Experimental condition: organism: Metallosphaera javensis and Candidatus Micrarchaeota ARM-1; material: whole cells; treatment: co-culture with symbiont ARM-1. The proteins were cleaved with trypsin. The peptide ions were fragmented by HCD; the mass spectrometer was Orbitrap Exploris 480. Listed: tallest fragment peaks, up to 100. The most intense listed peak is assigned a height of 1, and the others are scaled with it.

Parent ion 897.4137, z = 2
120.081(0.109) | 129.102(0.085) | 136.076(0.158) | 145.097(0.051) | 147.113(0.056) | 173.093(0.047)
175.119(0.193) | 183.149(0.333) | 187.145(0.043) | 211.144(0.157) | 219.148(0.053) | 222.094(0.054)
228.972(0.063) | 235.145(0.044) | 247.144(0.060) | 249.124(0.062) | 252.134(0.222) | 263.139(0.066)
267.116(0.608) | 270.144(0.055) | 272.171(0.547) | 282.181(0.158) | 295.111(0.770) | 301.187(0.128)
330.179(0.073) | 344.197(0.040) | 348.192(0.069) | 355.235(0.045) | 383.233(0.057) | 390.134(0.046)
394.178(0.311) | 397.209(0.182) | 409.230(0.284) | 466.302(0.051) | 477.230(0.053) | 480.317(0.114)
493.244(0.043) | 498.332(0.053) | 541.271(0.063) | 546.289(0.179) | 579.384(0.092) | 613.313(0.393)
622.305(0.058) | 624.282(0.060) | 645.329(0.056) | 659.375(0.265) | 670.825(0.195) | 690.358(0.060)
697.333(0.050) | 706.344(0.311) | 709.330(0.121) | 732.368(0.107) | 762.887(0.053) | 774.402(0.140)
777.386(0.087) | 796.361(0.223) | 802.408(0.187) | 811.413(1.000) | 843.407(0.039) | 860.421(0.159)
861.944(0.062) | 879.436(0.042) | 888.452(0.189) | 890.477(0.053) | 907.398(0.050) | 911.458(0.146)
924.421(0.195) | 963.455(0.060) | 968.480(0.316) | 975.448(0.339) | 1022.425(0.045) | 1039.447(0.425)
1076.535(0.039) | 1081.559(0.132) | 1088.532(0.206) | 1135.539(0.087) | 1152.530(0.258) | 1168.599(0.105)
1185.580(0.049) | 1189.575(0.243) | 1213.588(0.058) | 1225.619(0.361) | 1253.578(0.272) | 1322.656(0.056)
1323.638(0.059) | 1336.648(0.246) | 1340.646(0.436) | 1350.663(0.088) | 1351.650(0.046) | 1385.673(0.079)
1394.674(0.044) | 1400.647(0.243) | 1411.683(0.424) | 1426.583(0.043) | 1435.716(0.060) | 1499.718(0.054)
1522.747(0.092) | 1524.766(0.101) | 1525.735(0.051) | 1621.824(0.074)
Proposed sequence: MYVFTIDQSSSNM(ox)VR
Probability correct: 0.99
Calculated mass: 1792.8124 Da
Precursor mass error: +0.2 ppm
Bonds covered: 9 of 14
Neutral mass: 1792.813 Da
Ions assigned: 120.081 is F immonium; 136.076 is Y immonium; 175.119 is y1; 267.116 is a2; 295.111 is b2; 330.179 is VFT-H2O internal; 348.192 is VFT internal; 394.178 is b3; 624.282 is b5-H2O; 645.329 is y6-CH4SO; 709.330 is y6; 732.368 is y7-CH4SO; 796.361 is y7; 860.421 is y8-CH4SO; 907.398 is y8-NH3; 924.421 is y8; 975.448 is y9-CH4SO; 1022.425 is y9-NH3; 1039.447 is y9; 1088.532 is y10-CH4SO; 1152.530 is y10; 1189.575 is y11-CH4SO; 1253.578 is y11; 1336.648 is y12-CH4SO; 1400.647 is y12; 1435.716 is y13-CH4SO; 1499.718 is y13